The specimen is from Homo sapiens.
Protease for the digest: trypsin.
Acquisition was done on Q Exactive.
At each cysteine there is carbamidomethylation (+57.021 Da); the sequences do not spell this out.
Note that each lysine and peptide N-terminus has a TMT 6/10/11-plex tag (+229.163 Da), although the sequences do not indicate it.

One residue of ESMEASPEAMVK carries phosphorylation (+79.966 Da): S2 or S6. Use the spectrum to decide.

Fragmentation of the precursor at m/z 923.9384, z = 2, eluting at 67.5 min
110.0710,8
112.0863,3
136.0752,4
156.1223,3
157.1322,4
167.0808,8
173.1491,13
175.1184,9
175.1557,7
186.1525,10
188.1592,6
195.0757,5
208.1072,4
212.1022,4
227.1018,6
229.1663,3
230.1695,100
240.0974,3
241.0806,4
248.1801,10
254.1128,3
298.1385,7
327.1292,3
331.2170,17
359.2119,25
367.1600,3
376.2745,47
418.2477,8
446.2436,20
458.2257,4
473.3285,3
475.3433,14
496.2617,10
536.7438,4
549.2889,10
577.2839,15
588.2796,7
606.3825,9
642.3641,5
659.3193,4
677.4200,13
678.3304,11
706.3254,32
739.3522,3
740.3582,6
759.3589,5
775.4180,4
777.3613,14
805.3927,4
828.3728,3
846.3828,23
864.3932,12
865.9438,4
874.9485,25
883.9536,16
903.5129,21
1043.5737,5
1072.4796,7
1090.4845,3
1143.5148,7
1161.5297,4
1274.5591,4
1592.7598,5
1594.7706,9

Site assignment: S6 (ESMEAS[Phospho]PEAMVK). S6, not S2, is consistent with b2 at 446.2436, b3 at 577.2839 and b4 at 706.3254.

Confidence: 99%
Fragment matches:
376.27,y1
475.34,y2
606.38,y3
677.42,y4
903.51,y6
359.21,b1
446.24,b2
577.28,b3
706.33,b4
777.36,b5
1043.57,y8-H3PO4
759.36,b5-H2O
846.38,b6-H3PO4
1072.48,b8-H3PO4
1143.51,b9-H3PO4
1274.56,b10-H3PO4
331.22,a1
418.25,a2
549.29,a3
678.33,a4
874.95,parent-H3PO4++
227.10,int PE
298.14,int PEA
230.17,tag ion